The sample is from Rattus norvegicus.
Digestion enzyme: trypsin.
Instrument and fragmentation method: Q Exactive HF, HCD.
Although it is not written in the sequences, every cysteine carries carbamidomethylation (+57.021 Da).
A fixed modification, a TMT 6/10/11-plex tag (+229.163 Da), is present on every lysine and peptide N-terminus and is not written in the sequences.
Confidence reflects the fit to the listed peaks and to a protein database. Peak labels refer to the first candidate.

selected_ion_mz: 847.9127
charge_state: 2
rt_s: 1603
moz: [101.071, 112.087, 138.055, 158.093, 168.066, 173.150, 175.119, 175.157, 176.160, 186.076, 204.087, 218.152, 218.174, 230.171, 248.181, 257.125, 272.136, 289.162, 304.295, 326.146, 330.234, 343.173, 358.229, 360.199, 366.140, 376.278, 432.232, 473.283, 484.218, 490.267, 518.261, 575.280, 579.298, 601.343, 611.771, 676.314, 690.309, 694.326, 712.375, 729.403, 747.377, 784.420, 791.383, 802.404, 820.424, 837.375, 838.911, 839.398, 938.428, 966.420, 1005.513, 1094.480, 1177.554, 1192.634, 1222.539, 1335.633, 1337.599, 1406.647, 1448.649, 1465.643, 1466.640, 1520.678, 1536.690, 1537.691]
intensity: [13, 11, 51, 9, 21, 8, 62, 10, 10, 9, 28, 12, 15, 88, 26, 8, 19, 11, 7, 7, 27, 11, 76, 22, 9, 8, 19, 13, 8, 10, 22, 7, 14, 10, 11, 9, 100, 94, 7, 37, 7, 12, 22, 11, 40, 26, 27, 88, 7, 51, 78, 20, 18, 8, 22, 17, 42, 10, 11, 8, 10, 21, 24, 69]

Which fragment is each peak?
690.309 (b(4)) | 839.398 (prec-NH3++) | 230.171 (whole tag) | 1005.513 (y(8)) | 358.229 (b(1)) | 175.119 (y(1)) | 966.420 (b(6)) | 1337.599 (y(11)) | 729.403 (y(6)) | 330.234 (a(1)) | 838.911 (prec-H2O++) | 837.375 (b(5)) | 1222.539 (b(8)) | 518.261 (b(2)) | 360.199 (y(3)) | 1094.480 (b(7)) | 272.136 (y(2)-NH3) | 1177.554 (y(10)) | 1335.633 (b(9)) | 101.071 (immonium Q) | 473.283 (y(4)) | 289.162 (y(2)) | 343.173 (y(3)-NH3) | 112.087 (immonium R-NH3) | 1406.647 (b(10)) | 490.267 (a(2)) | 601.343 (y(5)) | 158.093 (y(1)-NH3) | 257.125 (internal-QQ) | 575.280 (b(3)) | 712.375 (y(6)-NH3) | 938.428 (a(6))

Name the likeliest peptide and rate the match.
QCGDFEQQLANR
How sure: very high, 99%

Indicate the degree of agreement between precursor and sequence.
m/z calculated: 847.9095. Resulting error: +3.7 ppm.